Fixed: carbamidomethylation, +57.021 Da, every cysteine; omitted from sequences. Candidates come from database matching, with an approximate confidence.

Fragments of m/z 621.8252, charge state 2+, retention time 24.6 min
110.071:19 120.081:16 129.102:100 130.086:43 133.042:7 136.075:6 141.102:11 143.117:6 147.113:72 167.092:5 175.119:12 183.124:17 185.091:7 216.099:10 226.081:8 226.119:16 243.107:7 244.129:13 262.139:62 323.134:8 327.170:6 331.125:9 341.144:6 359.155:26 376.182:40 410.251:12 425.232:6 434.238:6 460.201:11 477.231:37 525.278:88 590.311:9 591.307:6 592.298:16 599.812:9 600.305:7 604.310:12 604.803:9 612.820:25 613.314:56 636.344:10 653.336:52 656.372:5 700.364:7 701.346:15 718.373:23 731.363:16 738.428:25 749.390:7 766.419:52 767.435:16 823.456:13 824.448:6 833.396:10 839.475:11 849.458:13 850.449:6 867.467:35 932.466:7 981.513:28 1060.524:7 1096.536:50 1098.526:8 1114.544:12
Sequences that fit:
1. (+26)-RQVDQLTNDK: 90%
Calculated monoisotopic mass: 1241.6364 Da; Error: -0.5 ppm; Share of listed intensity explained: 78%; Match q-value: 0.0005; Protein match: Vimentin (VIM, P08670); Species: Homo sapiens; Residues the ladder does not order: none
Ions assigned: 147.113 is y1, 262.139 is y2, 376.182 is y3, 477.231 is y4, 590.311 is y5, 718.373 is y6, 833.396 is y7, 932.466 is y8, 1060.524 is y9, 183.124 is b1, 410.251 is b3, 525.278 is b4, 653.336 is b5, 327.170 is b5++, 766.419 is b6, 867.467 is b7, 434.238 is b7++, 981.513 is b8, 1096.536 is b9, 129.102 is y1-H2O, 130.086 is y1-NH3, 244.129 is y2-H2O, 359.155 is y3-NH3, 460.201 is y4-NH3, 700.364 is y6-H2O, 701.346 is y6-NH3, 749.390 is b6-NH3, 849.458 is b7-H2O, 850.449 is b7-NH3, 425.232 is b7-H2O++, 738.428 is a6, 839.475 is a7, 612.820 is precursor-H2O++, 613.314 is precursor-NH3++, 216.099 is internal-TN, 331.125 is internal-TND

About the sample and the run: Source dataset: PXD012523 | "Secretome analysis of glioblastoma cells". The sample derives from Homo sapiens. Recorded for this sample: strain: LN308 glioblastoma cell line; material: conditioned medium (secretome); medium: serum-free DMEM; extract: ethanol-precipitated proteins, tryptic digest. Peptides were produced with trypsin as the protease. Tandem mass spectra were obtained on Q Exactive by means of HCD fragmentation.